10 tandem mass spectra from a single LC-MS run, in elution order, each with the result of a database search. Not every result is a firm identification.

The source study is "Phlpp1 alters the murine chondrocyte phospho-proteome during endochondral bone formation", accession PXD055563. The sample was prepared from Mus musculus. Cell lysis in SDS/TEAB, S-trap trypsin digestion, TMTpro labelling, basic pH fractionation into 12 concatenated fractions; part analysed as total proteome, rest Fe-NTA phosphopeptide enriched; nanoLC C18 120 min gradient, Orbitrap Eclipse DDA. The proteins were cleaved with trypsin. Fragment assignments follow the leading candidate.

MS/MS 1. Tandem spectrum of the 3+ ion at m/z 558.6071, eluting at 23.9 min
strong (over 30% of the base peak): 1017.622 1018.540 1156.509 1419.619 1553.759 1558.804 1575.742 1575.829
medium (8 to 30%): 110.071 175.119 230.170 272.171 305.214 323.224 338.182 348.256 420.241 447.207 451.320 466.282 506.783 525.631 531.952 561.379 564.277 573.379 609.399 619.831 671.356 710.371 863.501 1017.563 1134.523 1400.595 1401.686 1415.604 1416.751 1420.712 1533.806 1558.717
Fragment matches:
y_1 175.119
cleaved tag 305.214
y_2 338.182
b_7-H3PO4++ 506.783
y_4 564.277
b_9-H3PO4++ 619.831
Ranking: {"(tmtpro)-RGPDRGS(ph)PEYR": "90%"}
Monoisotopic mass: 1672.8007 Da

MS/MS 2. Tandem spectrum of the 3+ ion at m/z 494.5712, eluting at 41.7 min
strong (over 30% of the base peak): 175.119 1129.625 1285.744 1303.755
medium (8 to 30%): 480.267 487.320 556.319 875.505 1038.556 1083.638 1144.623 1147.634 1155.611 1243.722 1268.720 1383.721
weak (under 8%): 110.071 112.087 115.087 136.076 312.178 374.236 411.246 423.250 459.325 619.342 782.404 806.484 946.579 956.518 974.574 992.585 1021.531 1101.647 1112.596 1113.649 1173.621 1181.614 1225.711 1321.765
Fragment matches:
imm H 110.071
imm R-NH3 112.087
imm Y 136.076
y_1 175.119
y_2 312.178
y_3 411.246
y_4-H3PO4 480.267
b_2-H3PO4 487.320
b_4-H3PO4 806.484
Ranking: {"(tmtpro)-S(ph)IYRS(ph)VHR": "98%"}
Monoisotopic mass: 1480.6914 Da

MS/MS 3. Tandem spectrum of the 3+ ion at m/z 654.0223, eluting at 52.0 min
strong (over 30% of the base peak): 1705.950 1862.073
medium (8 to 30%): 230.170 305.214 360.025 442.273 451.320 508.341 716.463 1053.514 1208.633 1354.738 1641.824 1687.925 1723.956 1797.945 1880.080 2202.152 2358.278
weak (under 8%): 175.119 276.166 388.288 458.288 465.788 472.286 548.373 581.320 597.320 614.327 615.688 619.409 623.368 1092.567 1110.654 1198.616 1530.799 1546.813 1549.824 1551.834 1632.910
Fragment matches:
cleaved tag 305.214
y_1 451.320
b_6++ 472.286
y_2 508.341
y_3 623.368
b_10-H3PO4 1354.738
Ranking: {"(tmtpro)-SRPLNAVS(ph)QDGK(tmtpro)": "90%"}
Monoisotopic mass: 1959.0436 Da

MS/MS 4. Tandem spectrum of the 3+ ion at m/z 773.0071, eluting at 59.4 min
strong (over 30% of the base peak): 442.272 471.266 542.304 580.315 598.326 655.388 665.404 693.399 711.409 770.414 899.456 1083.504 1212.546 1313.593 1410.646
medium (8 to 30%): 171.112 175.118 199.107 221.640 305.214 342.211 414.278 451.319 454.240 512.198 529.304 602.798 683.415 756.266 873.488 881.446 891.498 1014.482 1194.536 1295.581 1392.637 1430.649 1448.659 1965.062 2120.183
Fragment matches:
internal-PT-CO 171.112
y_1 175.118
internal-PT 199.107
b_1++ 221.640
cleaved tag 305.214
a_1 414.278
b_1 442.272
y_4-NH3 454.240
y_4 471.266
b_2 529.304
y_5 542.304
b_3-H3PO4 598.326
y_6 655.388
b_4-H3PO4 711.409
y_7 770.414
y_8-H2O 881.446
y_8 899.456
y_9 1014.482
y_10-H3PO4 1083.504
y_11-H3PO4 1212.546
y_12-H3PO4 1313.593
y_13-H3PO4 1410.646
Ranking: {"(tmtpro)-HSS(ph)LPTES(ph)DEDIAPAQR": "95%"}
Monoisotopic mass: 2315.9997 Da

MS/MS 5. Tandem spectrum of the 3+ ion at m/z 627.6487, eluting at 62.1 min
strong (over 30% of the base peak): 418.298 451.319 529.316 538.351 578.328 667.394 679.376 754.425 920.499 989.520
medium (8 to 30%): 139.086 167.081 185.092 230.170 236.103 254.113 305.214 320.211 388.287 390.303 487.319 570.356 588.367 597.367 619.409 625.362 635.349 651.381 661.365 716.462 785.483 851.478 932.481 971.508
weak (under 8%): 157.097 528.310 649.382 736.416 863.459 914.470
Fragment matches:
internal-PS-CO 157.097
internal-PS-H2O 167.081
internal-PS 185.092
cleaved tag 305.214
a_1 390.303
b_1 418.298
y_1 451.319
y_2 538.351
b_2 578.328
y_3-H2O 649.382
a_3 651.381
b_3-H2O 661.365
y_3 667.394
b_3 679.376
y_4-H2O 736.416
y_4 754.425
y_5 851.478
b_5 863.459
y_6-H3PO4 920.499
b_6-H3PO4 932.481
Ranking: {"(tmtpro)-IC(cam)TPSS(ph)PSESK(tmtpro)": "98%"}
Monoisotopic mass: 1879.9248 Da

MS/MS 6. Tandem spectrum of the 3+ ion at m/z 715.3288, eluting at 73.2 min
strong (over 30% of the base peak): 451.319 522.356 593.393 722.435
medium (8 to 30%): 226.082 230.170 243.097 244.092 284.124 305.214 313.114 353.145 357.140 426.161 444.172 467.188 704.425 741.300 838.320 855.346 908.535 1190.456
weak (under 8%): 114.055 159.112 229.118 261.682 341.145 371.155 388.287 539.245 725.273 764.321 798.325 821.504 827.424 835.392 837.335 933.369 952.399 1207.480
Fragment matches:
b_1 114.055
internal-EN-H2O 226.082
internal-VE 229.118
b_2 243.097
internal-EN 244.092
y_2++ 261.682
internal-PAD 284.124
cleaved tag 305.214
internal-GPAD 341.145
b_3 357.140
internal-PADS 371.155
b_4-H2O 426.161
b_4 444.172
y_1 451.319
y_2 522.356
b_5-H2O 539.245
y_3 593.393
y_4-H2O 704.425
y_4 722.435
b_7-H3PO4 741.300
b_8-H3PO4 798.325
y_5 821.504
b_9-H3PO4 855.346
y_6 908.535
b_10-H3PO4 952.399
Ranking: {"(ac)-AENSLS(ph)DGGPADSVEAAK(tmtpro)": "90%", "(ac)-AENS(ph)LSDGGPADSVEAAK(tmtpro)": "10%"}
Monoisotopic mass: 2142.9643 Da

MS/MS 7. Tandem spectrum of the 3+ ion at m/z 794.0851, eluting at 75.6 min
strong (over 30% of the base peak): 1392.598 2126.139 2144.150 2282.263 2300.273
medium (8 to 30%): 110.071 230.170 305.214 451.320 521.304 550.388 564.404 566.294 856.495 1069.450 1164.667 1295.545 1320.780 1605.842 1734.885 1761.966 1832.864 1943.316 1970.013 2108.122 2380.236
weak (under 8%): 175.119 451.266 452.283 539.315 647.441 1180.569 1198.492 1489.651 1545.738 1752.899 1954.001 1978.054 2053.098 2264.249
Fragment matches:
cleaved tag 305.214
y_1 451.320
b_1 452.283
b_2-H3PO4 521.304
y_2 564.404
y_9 1320.780
y_13 1761.966
precursor 2380.236
Ranking: {"(tmtpro)-FS(ph)PTQDRPESSTVLK(tmtpro)": "55%", "(tmtpro)-FSPT(ph)QDRPESSTVLK(tmtpro)": "30%", "another sequence or form": "15%"}

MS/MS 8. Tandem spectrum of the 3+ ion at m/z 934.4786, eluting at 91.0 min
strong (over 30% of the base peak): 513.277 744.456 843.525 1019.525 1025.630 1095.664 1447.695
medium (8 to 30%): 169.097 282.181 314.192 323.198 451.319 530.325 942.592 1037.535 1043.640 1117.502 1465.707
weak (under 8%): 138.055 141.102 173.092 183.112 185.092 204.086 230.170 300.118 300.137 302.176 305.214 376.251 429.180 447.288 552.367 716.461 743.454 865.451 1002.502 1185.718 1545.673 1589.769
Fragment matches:
internal-AP-CO 141.102
internal-AP 169.097
internal-AT 173.092
internal-PS 185.092
internal-PAM 300.137
cleaved tag 305.214
b_1 376.251
internal-PAME 429.180
b_2 447.288
y_5 513.277
b_3-H2O 530.325
a_5 716.461
b_5 744.456
b_6 843.525
y_9-H3PO4 865.451
b_7 942.592
y_11-H3PO4 1019.525
b_8-H2O 1025.630
b_8 1043.640
y_11 1117.502
b_10 1185.718
y_15-H3PO4 1447.695
y_15 1545.673
y_17-H3PO4 1589.769
Ranking: {"(tmtpro)-AATPVVVTAAAPAMEPGPSVS(ph)PGPSR": "80%", "(tmtpro)-AATPVVVTAAAPAMEPGPS(ph)VSPGPSR": "10%"}

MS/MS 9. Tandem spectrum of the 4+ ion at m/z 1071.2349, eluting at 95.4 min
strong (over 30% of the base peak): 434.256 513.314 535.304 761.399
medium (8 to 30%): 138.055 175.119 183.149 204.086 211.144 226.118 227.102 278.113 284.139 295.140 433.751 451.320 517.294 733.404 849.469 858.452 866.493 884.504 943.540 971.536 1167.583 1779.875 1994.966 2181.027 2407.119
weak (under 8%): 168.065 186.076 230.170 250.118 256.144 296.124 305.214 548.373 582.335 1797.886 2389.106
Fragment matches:
y_1 175.119
internal-PL-CO 183.149
internal-PL 211.144
internal-PQ 226.118
internal-PE 227.102
internal-PW-CO 256.144
internal-PW 284.139
cleaved tag 305.214
y_7-H3PO4++ 433.751
b_1 434.256
y_4 513.314
b_2-H2O 517.294
b_2 535.304
y_5-H3PO4 582.335
a_4 733.404
b_4 761.399
b_5 858.452
y_7-H3PO4 866.493
a_6 943.540
b_6 971.536
y_10-H3PO4 1167.583
y_15-H3PO4 1779.875
y_17-H3PO4 1994.966
y_19-H3PO4 2181.027
y_21-H3PO4 2407.119
Ranking: {"(tmtpro)-ETPEPLVEEGPQS(ph)PEGESQPWLTDDADQRS(ph)PLQR": "90%"}
Monoisotopic mass: 4280.9113 Da

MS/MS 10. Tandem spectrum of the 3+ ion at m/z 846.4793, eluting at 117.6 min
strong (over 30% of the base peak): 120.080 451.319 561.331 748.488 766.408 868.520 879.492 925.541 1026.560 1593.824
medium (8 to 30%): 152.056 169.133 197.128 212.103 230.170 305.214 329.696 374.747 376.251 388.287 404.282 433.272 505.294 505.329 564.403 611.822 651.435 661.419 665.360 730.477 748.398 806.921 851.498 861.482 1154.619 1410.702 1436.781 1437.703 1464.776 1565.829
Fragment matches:
cleaved tag 305.214
y_4++ 374.747
b_1 433.272
y_1 451.319
b_2 561.331
y_2 564.403
y_3 651.435
y_4-H2O 730.477
y_4 748.488
b_5-NH3 851.498
b_5 868.520
b_6 925.541
Ranking: {"(tmtpro)-QQPPLGPSSSLLS(ph)LPSLK(tmtpro)": "50%", "(tmtpro)-QQPPLGPSS(ph)SLLSLPSLK(tmtpro)": "15%", "(tmtpro)-QQPPLGPSSS(ph)LLSLPSLK(tmtpro)": "15%", "(tmtpro)-QQPPLGPS(ph)SSLLSLPSLK(tmtpro)": "10%"}